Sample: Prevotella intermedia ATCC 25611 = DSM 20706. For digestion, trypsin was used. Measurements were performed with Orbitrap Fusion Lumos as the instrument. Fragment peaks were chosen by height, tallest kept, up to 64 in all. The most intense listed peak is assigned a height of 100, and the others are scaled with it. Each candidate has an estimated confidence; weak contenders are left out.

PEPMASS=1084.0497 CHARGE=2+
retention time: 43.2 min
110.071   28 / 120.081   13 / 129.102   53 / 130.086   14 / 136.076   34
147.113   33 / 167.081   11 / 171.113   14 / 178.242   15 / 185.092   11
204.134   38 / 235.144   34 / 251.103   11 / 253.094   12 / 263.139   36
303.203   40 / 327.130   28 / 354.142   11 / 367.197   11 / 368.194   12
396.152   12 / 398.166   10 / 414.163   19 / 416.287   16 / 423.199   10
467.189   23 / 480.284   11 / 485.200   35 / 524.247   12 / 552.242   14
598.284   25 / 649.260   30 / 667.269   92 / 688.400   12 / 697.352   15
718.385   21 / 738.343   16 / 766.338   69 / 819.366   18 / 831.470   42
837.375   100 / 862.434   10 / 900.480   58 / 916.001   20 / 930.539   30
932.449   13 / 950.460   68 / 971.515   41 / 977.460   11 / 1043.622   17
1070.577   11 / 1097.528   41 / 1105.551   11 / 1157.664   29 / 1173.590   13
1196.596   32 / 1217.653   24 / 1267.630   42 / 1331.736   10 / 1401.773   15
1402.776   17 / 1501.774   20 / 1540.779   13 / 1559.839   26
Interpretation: (ac)-AAETHDVAIFVAPDNSAIVGK
Est. probability: 85%
Calculated mass: 2166.0957 Da
Mass error: -5.0 ppm
Bond coverage: 14 of 20
Stretches of unproven order: A1-A2, E3-H5, P13-D14, N15-A17
Fragment matches: 110.071 = immonium H, 120.081 = immonium F, 129.102 = y1-18, 130.086 = y1-17, 147.113 = y1, 167.081 = b2-18, 171.113 = VA internal, 185.092 = b2, 204.134 = y2, 253.094 = HD internal, 303.203 = y3, 327.130 = PDN internal, 354.142 = THD internal, 398.166 = APDN internal, 414.163 = PDNS internal, 416.287 = y4, 423.199 = HDVA internal, 485.200 = PDNSA internal, 524.247 = a5, 552.242 = b5, 598.284 = PDNSAI internal, 649.260 = b6-18, 667.269 = b6, 688.400 = y7, 738.343 = a7, 766.338 = b7, 819.366 = b8-18, 837.375 = b8, 900.480 = y9, 932.449 = b9-18, 950.460 = b9, 971.515 = y10, 1070.577 = y11, 1097.528 = b10, 1196.596 = b11, 1217.653 = y12, 1267.630 = b12, 1401.773 = y14, 1402.776 = y14 13C